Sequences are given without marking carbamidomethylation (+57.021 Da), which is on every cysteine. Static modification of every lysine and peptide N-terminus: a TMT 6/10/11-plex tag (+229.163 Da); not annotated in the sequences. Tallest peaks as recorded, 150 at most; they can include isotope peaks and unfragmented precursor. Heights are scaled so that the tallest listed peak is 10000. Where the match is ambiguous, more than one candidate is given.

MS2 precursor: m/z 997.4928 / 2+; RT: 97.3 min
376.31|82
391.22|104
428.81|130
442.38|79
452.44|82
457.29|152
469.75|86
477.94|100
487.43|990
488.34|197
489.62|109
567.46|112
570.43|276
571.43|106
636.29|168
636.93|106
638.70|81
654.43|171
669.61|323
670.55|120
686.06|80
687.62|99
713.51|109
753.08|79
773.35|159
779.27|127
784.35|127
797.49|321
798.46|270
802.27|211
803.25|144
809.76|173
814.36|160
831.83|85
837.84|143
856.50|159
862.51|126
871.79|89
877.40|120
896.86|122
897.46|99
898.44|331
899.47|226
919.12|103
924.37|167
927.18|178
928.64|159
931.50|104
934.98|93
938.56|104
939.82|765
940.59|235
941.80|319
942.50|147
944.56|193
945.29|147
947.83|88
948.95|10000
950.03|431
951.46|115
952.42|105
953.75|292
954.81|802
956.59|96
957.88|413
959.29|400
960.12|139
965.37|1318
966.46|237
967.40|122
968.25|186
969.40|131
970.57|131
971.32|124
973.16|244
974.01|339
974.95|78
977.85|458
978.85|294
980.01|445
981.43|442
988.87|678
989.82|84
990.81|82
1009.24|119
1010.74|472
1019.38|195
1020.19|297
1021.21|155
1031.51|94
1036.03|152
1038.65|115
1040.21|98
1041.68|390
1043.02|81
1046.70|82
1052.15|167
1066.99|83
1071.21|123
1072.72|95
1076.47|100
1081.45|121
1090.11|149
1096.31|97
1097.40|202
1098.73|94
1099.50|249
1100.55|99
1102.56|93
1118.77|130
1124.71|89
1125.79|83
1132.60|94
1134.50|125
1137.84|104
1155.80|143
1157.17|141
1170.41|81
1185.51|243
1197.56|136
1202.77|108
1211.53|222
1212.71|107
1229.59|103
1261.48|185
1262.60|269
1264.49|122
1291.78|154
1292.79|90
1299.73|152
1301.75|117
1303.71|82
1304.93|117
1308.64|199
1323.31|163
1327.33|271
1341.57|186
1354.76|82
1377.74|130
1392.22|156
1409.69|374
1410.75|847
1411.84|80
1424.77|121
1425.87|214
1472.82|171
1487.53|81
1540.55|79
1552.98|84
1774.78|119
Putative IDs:
1) NILVQTPESES[Phospho]PQSR | 75%
2) NILVQTPESESPQS[Phospho]R | 15%
3) NILVQT[Phospho]PESESPQSR | 5%
Peak labels, taking the likeliest candidate: 487.43 y4 | 570.43 b3 +NIL | 669.61 b4 +V | 797.49 b5 +Q | 898.44 b6 +T | 1211.53 b9 +PES | 981.43 y8-H2O | 1099.50 y10-H3PO4 | 1409.69 b11-H3PO4 | 948.95 parent-H3PO4^2 | 488.34 y4+i | 571.43 b3+i | 670.55 b4+i | 899.47 b6+i | 1100.55 y10-H3PO4+i | 1212.71 b9+i

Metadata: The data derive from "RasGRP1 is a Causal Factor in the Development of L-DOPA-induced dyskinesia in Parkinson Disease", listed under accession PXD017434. Species sampled: Mus musculus. The study asks how striatal RasGRP1 contributes to L-DOPA-induced dyskinesia in a 6-hydroxydopamine lesioned mouse model of Parkinson disease. Striatum from wild type and RasGRP1 knockout mice treated with L-DOPA was analysed by TMT-labelled phosphoproteomics, with both genotypes multiplexed in each plex. Sample details: material: striatum; treatment: L-DOPA; extract: phosphopeptide enrichment (Fe-NTA). Enzymatic digestion was performed using trypsin. Acquired on Orbitrap Fusion with CID. Fragment tolerance: 0.5 m/z.